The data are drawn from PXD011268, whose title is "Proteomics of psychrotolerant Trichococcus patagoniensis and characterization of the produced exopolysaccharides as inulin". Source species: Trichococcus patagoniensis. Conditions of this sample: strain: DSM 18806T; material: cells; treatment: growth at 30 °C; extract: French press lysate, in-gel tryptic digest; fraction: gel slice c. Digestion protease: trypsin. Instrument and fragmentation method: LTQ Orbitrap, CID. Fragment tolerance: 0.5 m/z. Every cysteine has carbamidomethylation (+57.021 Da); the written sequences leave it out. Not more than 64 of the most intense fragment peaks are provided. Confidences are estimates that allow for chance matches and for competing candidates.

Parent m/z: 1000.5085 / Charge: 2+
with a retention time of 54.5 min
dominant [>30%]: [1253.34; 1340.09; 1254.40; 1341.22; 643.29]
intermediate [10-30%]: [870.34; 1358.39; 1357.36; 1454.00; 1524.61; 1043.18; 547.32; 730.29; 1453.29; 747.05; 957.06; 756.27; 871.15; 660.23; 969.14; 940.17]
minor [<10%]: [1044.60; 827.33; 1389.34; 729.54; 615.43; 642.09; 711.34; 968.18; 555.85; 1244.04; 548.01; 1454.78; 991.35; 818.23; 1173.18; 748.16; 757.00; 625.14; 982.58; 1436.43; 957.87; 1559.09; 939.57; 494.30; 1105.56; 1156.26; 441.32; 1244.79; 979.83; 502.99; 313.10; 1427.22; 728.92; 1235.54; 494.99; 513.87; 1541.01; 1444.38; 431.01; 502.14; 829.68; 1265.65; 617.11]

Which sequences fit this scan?
LFSQALSPISEAISDFM[Oxidation]K [very high, 99%]

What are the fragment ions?
- 441.32: y3
- 547.32: b5
- 625.14: y5-H2O
- 642.09: b6-H2O
- 643.29: y5
- 660.23: b6
- 730.29: b7-NH3
- 747.05: b7
- 748.16: b7 iso1
- 756.27: y6
- 827.33: y7 or b8-NH3
- 870.34: y16 2+
- 991.35: precursor-H2O 2+
- 1043.18: y9
- 1044.60: b10
- 1235.54: y11-H2O
- 1253.34: y11
- 1254.40: y11 iso1
- 1357.36: b13
- 1358.39: b13 iso1
- 1436.43: y13-NH3
- 1453.29: y13
- 1524.61: y14

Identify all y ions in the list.
y3, y5, y6, y9, y11, y13, y14 and y16.

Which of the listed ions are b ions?
b5, b6, b7, b10 and b13.

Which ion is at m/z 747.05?
The ion observed at m/z 747.05 is b7. It represents the first 7 residues (LFSQALS), charge 1+.